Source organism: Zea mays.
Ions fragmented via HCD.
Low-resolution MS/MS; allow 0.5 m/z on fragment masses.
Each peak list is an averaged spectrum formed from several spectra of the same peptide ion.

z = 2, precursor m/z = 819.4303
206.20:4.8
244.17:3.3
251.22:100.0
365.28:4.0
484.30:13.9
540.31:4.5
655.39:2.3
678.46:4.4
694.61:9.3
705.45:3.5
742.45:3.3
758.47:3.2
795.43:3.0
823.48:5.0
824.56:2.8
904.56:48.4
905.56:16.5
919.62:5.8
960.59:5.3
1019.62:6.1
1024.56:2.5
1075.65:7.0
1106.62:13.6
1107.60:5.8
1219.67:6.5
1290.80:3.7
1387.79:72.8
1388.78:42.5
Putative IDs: {"HLPAISDPEIEAAFK": 0.99}
PTMs: none | Share of listed intensity explained: 84%
Ion assignments:
* 251.22 = b_2
* 365.28 = y_3
* 678.46 = y_6
* 694.61 = y_13^2
* 904.56 = y_8
* 905.56 = y_8 13C
* 960.59 = b_9
* 1019.62 = y_9
* 1106.62 = y_10
* 1107.60 = y_10 13C
* 1219.67 = y_11
* 1290.80 = y_12
* 1387.79 = y_13
* 1388.78 = y_13 13C